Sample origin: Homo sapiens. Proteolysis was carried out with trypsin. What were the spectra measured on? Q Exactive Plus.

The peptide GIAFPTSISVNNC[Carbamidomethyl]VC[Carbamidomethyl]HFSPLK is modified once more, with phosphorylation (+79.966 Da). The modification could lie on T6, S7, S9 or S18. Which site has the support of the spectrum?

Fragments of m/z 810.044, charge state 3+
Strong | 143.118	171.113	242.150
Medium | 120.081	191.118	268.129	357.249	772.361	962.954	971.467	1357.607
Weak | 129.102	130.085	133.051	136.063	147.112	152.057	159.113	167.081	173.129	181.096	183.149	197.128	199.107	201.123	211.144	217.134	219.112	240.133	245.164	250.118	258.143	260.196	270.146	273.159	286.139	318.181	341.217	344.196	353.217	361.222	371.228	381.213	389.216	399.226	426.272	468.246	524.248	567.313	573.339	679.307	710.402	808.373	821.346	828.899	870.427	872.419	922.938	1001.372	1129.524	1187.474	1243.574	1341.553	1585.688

A modification at S18 accounts for y4 at 524.248, y6 at 808.373 and y10 at 1341.553, whereas one at S9 does not. With the modification on S18 there is a fit to y4 at 524.248, y13^2 at 821.346 and y10 at 1341.553; with it on S7 there is not. The site that agrees with y4 at 524.248, y13^2 at 821.346 and y10 at 1341.553 is S18 and not T6. The peptide is GIAFPTSISVNNC[Carbamidomethyl]VC[Carbamidomethyl]HFS[Phospho]PLK, with the modification on S18.

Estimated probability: 99%
Assignments: y1 147.112, y2 260.196, y3 357.249, y4 524.248, y6 808.373, y10 1341.553, y13^2 821.346, b2 171.113, b3 242.150, b4 389.216, y1-H2O 129.102, y1-NH3 130.085, y4-H3PO4 426.272, y5-H3PO4 573.339, y6-H3PO4 710.402, y7-H3PO4 870.427, y10-H3PO4 1243.574, y11-H3PO4 1357.607, y11-H3PO4^2 679.307, y13-H3PO4^2 772.361, y14-H3PO4^2 828.899, y15-H3PO4^2 872.419, y16-H3PO4^2 922.938, y17-H3PO4^2 971.467, a2 143.118, a4 361.222, int SI-CO 173.129, int PT-H2O 181.096, int PL-CO 183.149, int AF-CO 191.118, int PT 199.107, int SI 201.123, int PL 211.144, int AF 219.112, int PTS-H2O 268.129, int PTS 286.139, int PTSI 399.226, F immonium 120.081